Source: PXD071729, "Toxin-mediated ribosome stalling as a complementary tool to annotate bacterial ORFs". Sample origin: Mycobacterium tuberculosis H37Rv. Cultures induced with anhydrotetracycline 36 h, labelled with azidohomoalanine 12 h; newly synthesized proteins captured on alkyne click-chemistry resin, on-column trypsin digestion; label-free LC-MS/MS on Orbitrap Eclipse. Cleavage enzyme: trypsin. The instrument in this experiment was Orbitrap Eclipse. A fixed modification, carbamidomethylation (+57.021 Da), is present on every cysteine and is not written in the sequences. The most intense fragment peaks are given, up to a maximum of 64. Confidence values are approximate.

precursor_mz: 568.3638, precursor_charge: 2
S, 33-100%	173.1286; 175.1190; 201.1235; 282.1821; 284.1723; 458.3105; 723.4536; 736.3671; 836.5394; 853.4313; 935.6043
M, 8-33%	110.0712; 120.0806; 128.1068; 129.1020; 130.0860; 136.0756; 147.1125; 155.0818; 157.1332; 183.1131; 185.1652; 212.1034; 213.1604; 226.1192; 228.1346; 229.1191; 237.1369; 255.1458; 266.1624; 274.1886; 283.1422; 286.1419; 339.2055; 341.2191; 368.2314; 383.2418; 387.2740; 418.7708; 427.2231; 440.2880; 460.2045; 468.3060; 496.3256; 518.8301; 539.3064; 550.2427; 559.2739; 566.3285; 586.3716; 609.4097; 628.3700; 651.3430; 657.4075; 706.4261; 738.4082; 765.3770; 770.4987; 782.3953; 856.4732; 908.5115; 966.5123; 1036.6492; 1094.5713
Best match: VTVLNLLVHK
Match confidence: very strong
Molecular formula: C53H94N14O13
Error: +0.5 ppm
Matched intensity: 56%
Cleavages seen: 9 of 9
From protein: Large ribosomal subunit protein uL3 (rplC, P9WH87)
Residues: 175-184
Taxon: Mycobacterium tuberculosis
Marked peaks:
- 110.0712: imm. H
- 129.1020: y1-H2O
- 130.0860: y1-NH3
- 147.1125: y1
- 173.1286: a2
- 183.1131: b2-H2O
- 185.1652: int. VL-CO
- 201.1235: b2
- 213.1604: int. VL
- 228.1346: int. LN
- 237.1369: int. VH
- 266.1624: y2-H2O
- 282.1821: b3-H2O
- 284.1723: y2
- 341.2191: int. LNL
- 383.2418: y3
- 418.7708: y7(2+)
- 440.2880: int. VLNL
- 468.3060: y8(2+)
- 496.3256: y4
- 518.8301: y9(2+)
- 609.4097: y5
- 706.4261: y6-NH3
- 723.4536: y6
- 836.5394: y7
- 935.6043: y8
- 1036.6492: y9